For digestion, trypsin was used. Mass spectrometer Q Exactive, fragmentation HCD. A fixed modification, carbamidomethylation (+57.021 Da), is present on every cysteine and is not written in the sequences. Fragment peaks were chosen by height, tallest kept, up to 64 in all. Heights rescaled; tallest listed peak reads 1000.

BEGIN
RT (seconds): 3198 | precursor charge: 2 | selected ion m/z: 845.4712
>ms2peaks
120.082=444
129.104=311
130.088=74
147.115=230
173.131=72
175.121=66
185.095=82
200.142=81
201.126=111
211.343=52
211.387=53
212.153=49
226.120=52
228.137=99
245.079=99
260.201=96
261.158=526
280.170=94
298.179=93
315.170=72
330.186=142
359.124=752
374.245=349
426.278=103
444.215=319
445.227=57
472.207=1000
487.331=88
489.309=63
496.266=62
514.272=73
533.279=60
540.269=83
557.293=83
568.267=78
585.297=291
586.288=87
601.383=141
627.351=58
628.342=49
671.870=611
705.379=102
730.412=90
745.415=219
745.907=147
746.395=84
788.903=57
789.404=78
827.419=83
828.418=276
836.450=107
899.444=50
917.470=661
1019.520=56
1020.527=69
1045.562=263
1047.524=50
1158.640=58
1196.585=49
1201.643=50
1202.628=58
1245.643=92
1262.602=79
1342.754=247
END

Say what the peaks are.
917.470 = y8; 671.870 = y12²⁺; 120.082 = imm. F; 129.104 = y1-H2O; 1045.562 = y9; 1342.754 = y12; 147.115 = y1; 745.415 = y13²⁺; 330.186 = b3-H2O; 201.126 = b2; 836.450 = prec-H2O²⁺; 426.278 = int PSIK; 705.379 = y6; 260.201 = y2; 280.170 = int PSI-H2O; 298.179 = int PSI; 130.088 = y1-NH3; 514.272 = b5-H2O; 173.131 = a2; 489.309 = y4; 1158.640 = y10; 627.351 = b6-H2O; 899.444 = y8-H2O; 1201.643 = b11

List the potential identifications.
1. LSFPSIKPDTDQTLK - almost certain

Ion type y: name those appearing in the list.
y1, y2, y4, y6, y8, y9, y10, y12 and y13.

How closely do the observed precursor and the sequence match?
m/z (calc) = 845.4565; error = +17.4 ppm.